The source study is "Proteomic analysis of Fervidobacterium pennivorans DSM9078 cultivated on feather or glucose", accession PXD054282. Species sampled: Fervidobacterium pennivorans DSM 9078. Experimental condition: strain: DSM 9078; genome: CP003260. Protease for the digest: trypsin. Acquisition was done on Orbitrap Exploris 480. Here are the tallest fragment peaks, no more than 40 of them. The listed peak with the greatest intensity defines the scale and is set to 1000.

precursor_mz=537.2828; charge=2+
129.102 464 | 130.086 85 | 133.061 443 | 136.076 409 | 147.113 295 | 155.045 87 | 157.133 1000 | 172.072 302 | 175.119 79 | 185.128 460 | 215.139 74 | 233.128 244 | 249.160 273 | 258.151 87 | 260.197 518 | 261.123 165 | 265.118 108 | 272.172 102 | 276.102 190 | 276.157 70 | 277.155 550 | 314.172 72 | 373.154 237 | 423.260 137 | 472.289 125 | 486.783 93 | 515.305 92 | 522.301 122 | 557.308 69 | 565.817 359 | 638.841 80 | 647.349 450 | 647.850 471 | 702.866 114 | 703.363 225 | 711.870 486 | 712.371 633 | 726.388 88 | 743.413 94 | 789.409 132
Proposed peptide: GNIGGKVESVN
Probability correct: 0.55
Labelled peaks: y1 = 133.061; y8 = 789.409; b2 = 172.072; b2-17 = 155.045